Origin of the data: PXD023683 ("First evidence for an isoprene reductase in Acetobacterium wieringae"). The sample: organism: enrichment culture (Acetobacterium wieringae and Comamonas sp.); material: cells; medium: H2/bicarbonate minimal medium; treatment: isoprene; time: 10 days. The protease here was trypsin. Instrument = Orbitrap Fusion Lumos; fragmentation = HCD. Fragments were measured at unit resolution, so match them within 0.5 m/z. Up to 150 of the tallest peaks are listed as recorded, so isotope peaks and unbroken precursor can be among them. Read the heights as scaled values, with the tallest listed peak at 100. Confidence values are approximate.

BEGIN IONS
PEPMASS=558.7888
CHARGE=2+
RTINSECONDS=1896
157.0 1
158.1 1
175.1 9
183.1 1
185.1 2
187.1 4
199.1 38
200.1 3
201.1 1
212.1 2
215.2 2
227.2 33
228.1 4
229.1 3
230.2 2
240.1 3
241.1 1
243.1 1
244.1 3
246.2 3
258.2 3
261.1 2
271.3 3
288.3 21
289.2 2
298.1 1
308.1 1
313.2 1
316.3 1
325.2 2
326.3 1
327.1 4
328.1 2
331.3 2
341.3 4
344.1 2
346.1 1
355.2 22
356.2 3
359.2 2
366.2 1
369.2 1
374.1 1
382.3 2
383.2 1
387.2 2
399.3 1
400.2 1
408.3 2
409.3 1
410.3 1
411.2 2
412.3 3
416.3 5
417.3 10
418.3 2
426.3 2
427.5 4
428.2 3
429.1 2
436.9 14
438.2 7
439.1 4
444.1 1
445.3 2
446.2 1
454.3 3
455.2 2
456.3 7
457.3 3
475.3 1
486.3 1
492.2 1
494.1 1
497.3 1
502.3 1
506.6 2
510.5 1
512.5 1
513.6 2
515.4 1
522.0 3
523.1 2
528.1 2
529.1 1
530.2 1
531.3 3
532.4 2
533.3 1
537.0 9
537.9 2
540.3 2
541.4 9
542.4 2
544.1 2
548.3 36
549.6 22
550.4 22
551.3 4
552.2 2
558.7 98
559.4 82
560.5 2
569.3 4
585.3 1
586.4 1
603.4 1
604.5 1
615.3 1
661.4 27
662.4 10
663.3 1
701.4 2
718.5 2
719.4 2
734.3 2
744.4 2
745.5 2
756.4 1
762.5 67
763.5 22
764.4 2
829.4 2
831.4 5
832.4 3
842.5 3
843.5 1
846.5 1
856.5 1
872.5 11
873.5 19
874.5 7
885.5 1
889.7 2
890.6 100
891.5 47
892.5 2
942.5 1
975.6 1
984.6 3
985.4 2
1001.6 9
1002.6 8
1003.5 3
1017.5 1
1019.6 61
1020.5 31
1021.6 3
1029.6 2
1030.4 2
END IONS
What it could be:
#1 PEQTIMELR (prob. 0.99)
Modifications: none; Molecular formula: C47H81N13O16S; Theoretical neutral mass: 1115.5645 Da; Error: -1.3 ppm
Labelled peaks: 175.1 -> y1, 288.3 -> y2, 417.3 -> y3, 548.3 -> y4, 661.4 -> y5, 762.5 -> y6, 890.6 -> y7, 1019.6 -> y8, 227.2 -> b2, 355.2 -> b3, 456.3 -> b4, 569.3 -> b5, 271.3 -> y2-NH3, 531.3 -> y4-NH3, 744.4 -> y6-H2O, 745.5 -> y6-NH3, 872.5 -> y7-H2O, 873.5 -> y7-NH3, 436.9 -> y7-H2O²⁺, 1001.6 -> y8-H2O, 438.2 -> b4-H2O, 199.1 -> a2, 327.1 -> a3, 541.4 -> a5, 356.2 -> b3 M+1, 418.3 -> y3 M+1, 662.4 -> y5 M+1, 763.5 -> y6 M+1, 874.5 -> y7-NH3 M+1, 891.5 -> y7 M+1, 1020.5 -> y8 M+1